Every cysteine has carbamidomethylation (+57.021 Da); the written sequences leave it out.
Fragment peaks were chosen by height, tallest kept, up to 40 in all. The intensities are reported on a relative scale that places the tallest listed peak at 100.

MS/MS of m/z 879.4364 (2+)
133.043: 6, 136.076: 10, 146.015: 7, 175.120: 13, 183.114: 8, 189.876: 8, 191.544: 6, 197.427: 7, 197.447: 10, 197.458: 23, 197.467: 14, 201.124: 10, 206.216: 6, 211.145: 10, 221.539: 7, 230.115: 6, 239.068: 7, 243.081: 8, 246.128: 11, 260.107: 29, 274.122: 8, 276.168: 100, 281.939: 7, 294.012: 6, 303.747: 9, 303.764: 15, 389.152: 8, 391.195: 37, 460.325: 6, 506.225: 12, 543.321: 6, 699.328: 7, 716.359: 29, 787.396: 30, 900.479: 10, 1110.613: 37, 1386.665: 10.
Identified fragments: 175.120 y1; 276.168 y2; 391.195 y3; 506.225 y4; 716.359 y6; 787.396 y7; 900.479 y8; 1110.613 y10; 260.107 b2; 699.328 y6-NH3; 211.145 int. PL; 246.128 int. CL-CO; 274.122 int. CL; 389.152 int. CLD; 133.043 imm. C(cam)
Match: VCLDCPLLAPLN(+0.98)DTR, very strong, 99%
Modifications: deamidation on N12
Monoisotopic mass: 1756.8488 Da
Mass error: +5.4 ppm
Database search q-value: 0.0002
From protein: Alpha-2-HS-glycoprotein (AHSG, A0A5F5Q0V8)
Protein positions: 144-158
Taxon: Equus caballus

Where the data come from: This sample is of Equus caballus origin. Label-free proteomics of horse cheek tooth dental pulp to characterise protein changes with ageing and dental disease. Teeth came from mature adult, old healthy and diseased (apical infection) horses, with old healthy teeth as age-matched controls for disease. Conditions of this sample: material: dental pulp of cheek tooth; extract: guanidine hydrochloride extract. Enzymatic digestion was performed using trypsin. Data acquired on Q Exactive HF.